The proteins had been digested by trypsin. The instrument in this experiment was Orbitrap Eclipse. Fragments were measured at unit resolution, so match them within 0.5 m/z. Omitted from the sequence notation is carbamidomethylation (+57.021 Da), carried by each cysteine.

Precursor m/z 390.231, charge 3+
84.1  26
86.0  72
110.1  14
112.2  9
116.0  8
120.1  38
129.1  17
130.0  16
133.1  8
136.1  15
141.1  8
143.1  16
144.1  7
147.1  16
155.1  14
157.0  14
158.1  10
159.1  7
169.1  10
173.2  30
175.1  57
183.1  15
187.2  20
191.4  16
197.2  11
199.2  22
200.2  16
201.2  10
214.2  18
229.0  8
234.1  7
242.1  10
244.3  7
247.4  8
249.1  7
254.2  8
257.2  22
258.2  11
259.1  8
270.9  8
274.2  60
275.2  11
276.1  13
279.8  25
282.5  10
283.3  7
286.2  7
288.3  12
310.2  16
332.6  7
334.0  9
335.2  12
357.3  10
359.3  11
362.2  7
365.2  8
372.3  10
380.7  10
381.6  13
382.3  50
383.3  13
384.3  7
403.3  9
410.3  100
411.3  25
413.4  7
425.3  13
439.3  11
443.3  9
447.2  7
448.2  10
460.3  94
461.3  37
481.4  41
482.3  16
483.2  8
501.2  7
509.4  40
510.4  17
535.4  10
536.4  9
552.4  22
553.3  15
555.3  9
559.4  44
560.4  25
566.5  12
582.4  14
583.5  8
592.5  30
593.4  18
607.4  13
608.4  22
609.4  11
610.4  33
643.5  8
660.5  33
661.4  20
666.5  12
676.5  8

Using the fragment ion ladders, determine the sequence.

The precursor appears at m/z 390.231 with charge 3+; its neutral mass is 1167.671 Da.

With water plus a proton (19.018) as the starting point, the y ladder from the C-terminus reads:
y1 175.1: +156.1 = R
y2 274.2: +99.1 = V
y3 403.3: +129.1 = E
y4 460.3: +57.0 = G
y5 559.4: +99.1 = V
y6 660.5: +101.1 = T
Taking the last y ion from MH+ leaves 508.2 = a stretch that the mass alone does not identify

b ladder from the N-terminus, baseline proton = 1.007:
b2 214.2: +213.2 = tentatively G + R, or N + V, order unknown
b4 410.3: +196.1 = tentatively P + V, order unknown
b5 509.4: +99.1 = V
b6 610.4: +101.0 = T

That gives {213.2}{196.1}VTVGEVR; these steps do not settle the rest.

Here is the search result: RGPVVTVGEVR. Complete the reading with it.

Gap 213.2 -> RG (213.123)
Gap 196.1 -> PV (196.121)
Peptide mass: 1167.672 Da (calculated).

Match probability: 0.99
Fragment annotation:
175.1	y1
214.2	b2
257.2	y2-NH3
274.2	y2
403.3	y3
410.3	b4
411.3	b4 13C
443.3	y4-NH3
460.3	y4
461.3	y4 13C
509.4	b5
510.4	b5 13C
559.4	y5
610.4	b6
660.5	y6